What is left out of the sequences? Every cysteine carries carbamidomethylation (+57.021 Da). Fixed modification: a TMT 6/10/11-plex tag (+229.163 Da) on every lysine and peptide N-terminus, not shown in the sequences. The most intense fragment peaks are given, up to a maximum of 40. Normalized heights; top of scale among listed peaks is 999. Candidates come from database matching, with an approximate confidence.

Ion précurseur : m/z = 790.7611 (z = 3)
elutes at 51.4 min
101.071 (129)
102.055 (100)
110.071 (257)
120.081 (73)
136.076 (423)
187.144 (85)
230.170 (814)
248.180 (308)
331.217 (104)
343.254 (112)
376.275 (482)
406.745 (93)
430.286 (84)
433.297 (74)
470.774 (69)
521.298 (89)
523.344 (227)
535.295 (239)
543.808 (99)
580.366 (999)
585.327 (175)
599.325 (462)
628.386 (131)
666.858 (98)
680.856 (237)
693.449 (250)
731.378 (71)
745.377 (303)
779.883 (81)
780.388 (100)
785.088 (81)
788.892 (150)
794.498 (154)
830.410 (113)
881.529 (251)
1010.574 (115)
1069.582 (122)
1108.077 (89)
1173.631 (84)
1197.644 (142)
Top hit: IRPSEQEQYESTIGFK, secure
Modifications: only the fixed ones
Molecular formula: C100[13C]8H170N24[15N]2O33
Calculated monoisotopic mass: 2369.2633 Da
Precursor error: -0.8 ppm
Bonds covered: 12 of 15
Taxon: Oreochromis niloticus
Fragment annotation:
101.071 (129) (immonium Q)
102.055 (100) (immonium E)
110.071 (257) (none)
120.081 (73) (immonium F)
136.076 (423) (immonium Y)
187.144 (85) (none)
230.170 (814) (tag ion)
248.180 (308) (none)
331.217 (104) (none)
343.254 (112) (b1)
376.275 (482) (y1)
406.745 (93) (b5++)
430.286 (84) (none)
433.297 (74) (none)
470.774 (69) (b6++)
521.298 (89) (none)
523.344 (227) (y2)
535.295 (239) (b7++)
543.808 (99) (none)
580.366 (999) (y3)
585.327 (175) (none)
599.325 (462) (b8++)
628.386 (131) (none)
666.858 (98) (none)
680.856 (237) (b9++)
693.449 (250) (y4)
731.378 (71) (none)
745.377 (303) (b10++)
779.883 (81) (b11-H2O++)
780.388 (100) (b11-H2O++ M+1)
785.088 (81) (prec-NH3+++)
788.892 (150) (b11++)
794.498 (154) (y5)
830.410 (113) (b12-H2O++)
881.529 (251) (y6)
1010.574 (115) (y7)
1069.582 (122) (b7)
1108.077 (89) (none)
1173.631 (84) (y8)
1197.644 (142) (b8)

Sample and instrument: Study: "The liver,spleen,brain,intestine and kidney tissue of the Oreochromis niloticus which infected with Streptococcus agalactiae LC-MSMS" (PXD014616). This one is from Oreochromis niloticus niloticus. Conditions of this sample: fraction: 10. Digestion: trypsin. Acquisition: HCD on Q Exactive.